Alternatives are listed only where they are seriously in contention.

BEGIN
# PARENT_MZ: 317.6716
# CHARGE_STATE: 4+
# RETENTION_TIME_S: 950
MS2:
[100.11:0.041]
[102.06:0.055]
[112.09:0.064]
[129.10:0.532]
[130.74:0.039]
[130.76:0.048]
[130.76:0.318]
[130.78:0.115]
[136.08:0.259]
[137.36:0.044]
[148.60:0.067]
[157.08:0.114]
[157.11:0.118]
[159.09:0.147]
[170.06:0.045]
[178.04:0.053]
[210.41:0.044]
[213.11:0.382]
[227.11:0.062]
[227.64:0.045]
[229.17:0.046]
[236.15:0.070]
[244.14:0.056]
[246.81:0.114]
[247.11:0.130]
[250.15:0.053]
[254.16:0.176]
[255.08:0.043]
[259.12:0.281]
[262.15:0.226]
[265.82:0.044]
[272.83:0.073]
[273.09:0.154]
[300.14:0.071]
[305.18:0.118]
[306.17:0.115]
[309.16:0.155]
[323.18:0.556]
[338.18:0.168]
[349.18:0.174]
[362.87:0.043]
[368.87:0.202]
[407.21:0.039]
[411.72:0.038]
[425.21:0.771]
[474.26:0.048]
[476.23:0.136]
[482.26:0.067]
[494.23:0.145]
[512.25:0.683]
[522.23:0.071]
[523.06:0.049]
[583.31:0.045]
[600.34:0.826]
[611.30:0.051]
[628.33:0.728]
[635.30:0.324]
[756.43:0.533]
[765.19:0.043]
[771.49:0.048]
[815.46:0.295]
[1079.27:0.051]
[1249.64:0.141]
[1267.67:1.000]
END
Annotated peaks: y2 +RY (338.18), y3 +S (425.21), y3(2+) (213.11), y4 +S (512.25), b2(2+) +RR (157.11), b3(2+) +W (250.15), b4 +E (628.33), b5 +K (756.43), b8(3+) +SSR (362.87), y3-H2O (407.21), y4-H2O (494.23), b2-NH3(2+) (148.60), b3-NH3 (482.26), b4-NH3 (611.30), a4 (600.34), precursor (1267.67), imm(E) (102.06), imm(R-NH3) (112.09), imm(Y) (136.08), imm(W) (159.09)
First choice: RRWEKSSRY 0.99
Modified residues: none
Elemental formula: C55H86N20O15
Calculated monoisotopic mass: 1266.6582 Da
Share of listed intensity explained: 53%
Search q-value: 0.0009
Precursor neutral mass: 1266.657 Da
Order not fixed by the main ion series: none

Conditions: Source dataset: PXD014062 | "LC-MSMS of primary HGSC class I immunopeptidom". Biological source: Homo sapiens. Experimental condition: material: ovarian tumor tissue; clinical group: high-grade serous ovarian carcinoma; extract: MHC class I immunoprecipitated peptides (W6/32). Protease treatment was omitted before the peptides were measured. MS used: Q Exactive HF.